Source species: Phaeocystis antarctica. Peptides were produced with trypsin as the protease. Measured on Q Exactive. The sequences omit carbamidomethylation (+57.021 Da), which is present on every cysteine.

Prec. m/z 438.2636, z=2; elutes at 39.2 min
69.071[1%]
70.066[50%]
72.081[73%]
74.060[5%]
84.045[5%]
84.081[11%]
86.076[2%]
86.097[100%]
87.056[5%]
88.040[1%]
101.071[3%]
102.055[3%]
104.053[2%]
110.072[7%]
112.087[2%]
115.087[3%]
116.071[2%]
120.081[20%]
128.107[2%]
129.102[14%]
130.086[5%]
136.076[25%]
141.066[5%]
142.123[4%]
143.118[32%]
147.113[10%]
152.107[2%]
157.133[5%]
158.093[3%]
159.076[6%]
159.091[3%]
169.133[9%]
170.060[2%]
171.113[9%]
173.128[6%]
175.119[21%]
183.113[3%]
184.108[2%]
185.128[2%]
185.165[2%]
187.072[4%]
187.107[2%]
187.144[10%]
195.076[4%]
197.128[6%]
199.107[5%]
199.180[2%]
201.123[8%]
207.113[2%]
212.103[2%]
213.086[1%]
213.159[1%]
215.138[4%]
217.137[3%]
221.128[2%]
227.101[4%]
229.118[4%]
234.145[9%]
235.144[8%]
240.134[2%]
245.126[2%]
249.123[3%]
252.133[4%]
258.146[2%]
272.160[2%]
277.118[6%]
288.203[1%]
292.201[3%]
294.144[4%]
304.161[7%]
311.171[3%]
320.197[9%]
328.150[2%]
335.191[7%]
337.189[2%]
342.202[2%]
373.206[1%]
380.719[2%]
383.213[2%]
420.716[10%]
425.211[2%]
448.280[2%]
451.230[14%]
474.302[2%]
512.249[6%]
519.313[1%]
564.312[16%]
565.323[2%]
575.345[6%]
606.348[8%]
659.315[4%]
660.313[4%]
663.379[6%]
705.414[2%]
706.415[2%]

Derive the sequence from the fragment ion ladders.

The neutral mass is 874.513 Da for the 2+ precursor at m/z 438.2636.

From the C-terminus, the y series, with water plus one proton (19.018) as its origin:
y1 147.113: +128.095 = K
y2 234.145: +87.032 = S
y3 335.191: +101.046 = T
y4 448.280: +113.089 = L/I
y5 519.313: +71.033 = A
y6 606.348: +87.035 = S
y7 705.414: +99.066 = V
Gap from the last y ion to MH+: 170.11 = a mass that would fit A + V, or G + L/I

These steps get as far as {170.11}VSALTSK, leaving the gaps open. L is written for L/I.

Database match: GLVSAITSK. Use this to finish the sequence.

- GL: calculated 170.106, observed 170.11
Total: 874.512 Da calculated, 874.513 Da from the precursor.

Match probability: 99%
Ions assigned: immonium V at 72.081, immonium T at 74.060, immonium K-NH3 at 84.081, immonium L/I at 86.097, y1-H2O at 129.102, y1-NH3 at 130.086, a2 at 143.118, y1 at 147.113, b2 at 171.113, y2 at 234.145, int VSA-H2O at 240.134, int VSA at 258.146, int SAI at 272.160, y3 at 335.191, int SAIT at 373.206, y4 at 448.280, y5 at 519.313, y6 at 606.348, y7 at 705.414
Likely interfering peptide: NPVLFER, charge 2, m/z 437.74; its peaks: y1 at 175.119, b2 at 212.103, y2 at 304.161, b3 at 311.171, y3 at 451.230, y4 at 564.312, y5 at 663.379